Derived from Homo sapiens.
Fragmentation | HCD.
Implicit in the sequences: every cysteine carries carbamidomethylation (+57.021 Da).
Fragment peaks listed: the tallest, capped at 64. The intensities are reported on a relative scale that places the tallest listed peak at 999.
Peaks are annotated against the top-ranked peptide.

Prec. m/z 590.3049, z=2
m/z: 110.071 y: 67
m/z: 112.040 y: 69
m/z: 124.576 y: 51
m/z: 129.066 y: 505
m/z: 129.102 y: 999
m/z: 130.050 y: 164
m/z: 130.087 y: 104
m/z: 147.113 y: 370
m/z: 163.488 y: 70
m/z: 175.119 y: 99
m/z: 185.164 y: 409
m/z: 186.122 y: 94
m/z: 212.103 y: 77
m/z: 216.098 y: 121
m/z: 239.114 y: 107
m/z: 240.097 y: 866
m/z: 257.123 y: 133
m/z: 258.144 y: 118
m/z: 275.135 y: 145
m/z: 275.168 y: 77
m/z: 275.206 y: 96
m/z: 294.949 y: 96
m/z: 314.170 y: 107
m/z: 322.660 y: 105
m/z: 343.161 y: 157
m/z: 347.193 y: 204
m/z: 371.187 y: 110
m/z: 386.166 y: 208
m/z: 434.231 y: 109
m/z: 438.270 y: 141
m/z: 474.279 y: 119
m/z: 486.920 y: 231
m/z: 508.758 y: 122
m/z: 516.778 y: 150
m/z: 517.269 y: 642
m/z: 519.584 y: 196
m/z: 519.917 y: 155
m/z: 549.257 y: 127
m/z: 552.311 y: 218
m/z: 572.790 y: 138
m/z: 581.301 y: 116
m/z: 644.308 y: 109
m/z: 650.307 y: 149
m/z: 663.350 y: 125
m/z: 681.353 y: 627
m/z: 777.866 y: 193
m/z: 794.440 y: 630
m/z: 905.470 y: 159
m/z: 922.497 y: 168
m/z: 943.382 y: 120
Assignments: y1 147.113 | y2 275.206 | y3 438.270 | y4 552.311 | y5 681.353 | y6 794.440 | y7 922.497 | b1 130.050 | b3 386.166 | y1-H2O 129.102 | y1-NH3 130.087 | y5-H2O 663.350 | y7-NH3 905.470 | y8-H2O++ 516.778 | y8-NH3++ 517.269 | b2-H2O 240.097 | parent-H2O++ 581.301 | internal QQ 257.123
Putative IDs:
1) [Acetyl]-SQQLENYKK	firm, 99%
Mods: acetylation on the N-terminus
Monoisotopic mass: 1178.5932 Da
Matched intensity: 56%
Source protein: Dysbindin (DTNBP1, Q96EV8)
Location: 152-160
Order not fixed by the main ion series: none